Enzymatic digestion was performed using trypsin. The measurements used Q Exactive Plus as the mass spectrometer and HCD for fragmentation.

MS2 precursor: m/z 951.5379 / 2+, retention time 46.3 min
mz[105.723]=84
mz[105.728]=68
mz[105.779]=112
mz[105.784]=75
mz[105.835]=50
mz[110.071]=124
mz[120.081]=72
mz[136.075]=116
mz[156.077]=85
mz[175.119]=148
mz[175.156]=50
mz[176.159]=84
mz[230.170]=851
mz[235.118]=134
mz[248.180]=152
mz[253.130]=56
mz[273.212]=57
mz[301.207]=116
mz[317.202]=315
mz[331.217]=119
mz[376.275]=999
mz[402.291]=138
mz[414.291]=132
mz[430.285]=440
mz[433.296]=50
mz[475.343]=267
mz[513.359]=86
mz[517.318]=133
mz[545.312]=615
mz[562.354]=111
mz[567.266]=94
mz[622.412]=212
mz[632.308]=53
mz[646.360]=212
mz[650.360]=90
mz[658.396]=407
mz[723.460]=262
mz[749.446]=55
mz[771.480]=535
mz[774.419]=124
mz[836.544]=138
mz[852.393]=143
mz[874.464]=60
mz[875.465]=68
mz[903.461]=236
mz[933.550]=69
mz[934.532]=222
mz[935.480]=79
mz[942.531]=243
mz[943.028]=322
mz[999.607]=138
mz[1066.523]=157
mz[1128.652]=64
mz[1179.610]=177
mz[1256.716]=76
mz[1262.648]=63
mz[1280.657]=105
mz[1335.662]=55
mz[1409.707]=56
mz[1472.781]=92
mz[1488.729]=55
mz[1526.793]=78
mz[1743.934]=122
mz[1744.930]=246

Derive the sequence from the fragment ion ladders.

A neutral mass of 1901.061 Da follows from the precursor at m/z 951.5379 with charge 2+.

The y ions, taken from the C-terminus, build up from water plus a proton (19.018):
y1 376.275: +357.257 = K(+229.16)
y2 475.343: +99.068 = V
y3 622.412: +147.069 = F
y4 723.460: +101.048 = T
y5 836.544: +113.084 = L/I
y6 999.607: +163.063 = Y
y7 1128.652: +129.045 = E
y8 1256.716: +128.064 = Q
y10 1472.781: +216.065 = possibly D + T, or E + S (order not shown)
Subtract the last y ion from the whole peptide (MH+): 429.29 = possibly L/I + S, or T + V, after taking off the terminal +229.16 (order not shown)

b ions in order from the N-terminus, measured from a proton (1.007):
b1 317.202: +316.195 = S with the terminal +229.16
b2 430.285: +113.083 = L/I
b3 517.318: +87.033 = S
b4 646.360: +129.042 = E
b5 774.419: +128.059 = Q
b6 903.461: +129.042 = E
b7 1066.523: +163.062 = Y
b8 1179.610: +113.087 = L/I
b9 1280.657: +101.047 = T
b11 1526.793: +246.136 = possibly F + V (order not shown)
From the end of the b ladder to the whole peptide (MH+, less water): 357.26 = K(+229.16)

Answer: the peptide is [TMT6plex]-SISEQEYLTFVK[TMT6plex], with calculated mass 1901.055 Da. Caveat: nothing in these steps tells L from I.

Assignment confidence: almost certain
Annotated peaks:
* 120.081 = immonium F
* 136.075 = immonium Y
* 230.170 = whole tag
* 317.202 = b1
* 376.275 = y1
* 402.291 = a2
* 430.285 = b2
* 475.343 = y2
* 517.318 = b3
* 622.412 = y3
* 646.360 = b4
* 723.460 = y4
* 774.419 = b5
* 836.544 = y5
* 875.465 = a6
* 903.461 = b6
* 942.531 = precursor-H2O++
* 943.028 = precursor-NH3++
* 999.607 = y6
* 1066.523 = b7
* 1128.652 = y7
* 1179.610 = b8
* 1256.716 = y8
* 1262.648 = b9-H2O
* 1280.657 = b9
* 1409.707 = b10-H2O
* 1472.781 = y10
* 1526.793 = b11